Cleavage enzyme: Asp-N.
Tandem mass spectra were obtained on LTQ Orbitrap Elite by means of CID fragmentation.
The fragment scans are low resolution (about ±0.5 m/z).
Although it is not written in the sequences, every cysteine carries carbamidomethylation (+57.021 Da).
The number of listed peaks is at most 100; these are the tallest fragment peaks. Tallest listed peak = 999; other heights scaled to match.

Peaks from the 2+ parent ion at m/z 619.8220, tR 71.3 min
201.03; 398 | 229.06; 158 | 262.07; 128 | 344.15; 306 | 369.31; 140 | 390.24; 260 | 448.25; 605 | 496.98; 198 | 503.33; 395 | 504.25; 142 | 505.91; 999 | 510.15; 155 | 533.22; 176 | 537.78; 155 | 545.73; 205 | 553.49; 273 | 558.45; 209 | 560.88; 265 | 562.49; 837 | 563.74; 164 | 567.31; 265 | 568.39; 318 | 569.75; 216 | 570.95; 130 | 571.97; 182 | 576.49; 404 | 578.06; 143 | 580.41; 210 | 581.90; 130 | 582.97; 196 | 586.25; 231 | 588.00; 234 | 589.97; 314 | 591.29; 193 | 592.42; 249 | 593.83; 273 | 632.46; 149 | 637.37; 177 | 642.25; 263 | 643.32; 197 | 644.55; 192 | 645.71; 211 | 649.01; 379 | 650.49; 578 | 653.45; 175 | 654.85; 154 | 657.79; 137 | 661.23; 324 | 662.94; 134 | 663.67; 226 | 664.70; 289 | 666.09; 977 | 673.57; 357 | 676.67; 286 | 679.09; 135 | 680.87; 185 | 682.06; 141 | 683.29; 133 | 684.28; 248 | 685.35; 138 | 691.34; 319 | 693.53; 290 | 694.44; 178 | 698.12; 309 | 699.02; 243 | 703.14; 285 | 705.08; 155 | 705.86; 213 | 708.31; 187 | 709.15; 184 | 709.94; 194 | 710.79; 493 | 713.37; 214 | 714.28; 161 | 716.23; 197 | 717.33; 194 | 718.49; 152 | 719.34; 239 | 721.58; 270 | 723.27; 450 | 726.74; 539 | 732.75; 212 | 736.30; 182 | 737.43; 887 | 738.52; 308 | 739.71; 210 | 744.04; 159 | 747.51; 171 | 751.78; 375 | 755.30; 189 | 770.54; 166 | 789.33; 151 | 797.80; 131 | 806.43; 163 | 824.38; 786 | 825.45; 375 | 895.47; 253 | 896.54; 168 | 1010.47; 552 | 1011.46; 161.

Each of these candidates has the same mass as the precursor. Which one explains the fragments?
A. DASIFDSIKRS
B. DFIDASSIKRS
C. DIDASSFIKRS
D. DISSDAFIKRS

Answer: C

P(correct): 99%
Peak assignments: 262.07 is y2, 390.24 is y3, 503.33 is y4, 650.49 is y5, 737.43 is y6, 824.38 is y7, 895.47 is y8, 448.25 is y8^2, 1010.47 is y9, 505.91 is y9^2, 562.49 is y10^2, 229.06 is b2, 344.15 is b3, 736.30 is b7, 806.43 is y7-18, 201.03 is a2, 504.25 is y4 isotope, 738.52 is y6 isotope, 825.45 is y7 isotope, 896.54 is y8 isotope, 1011.46 is y9 isotope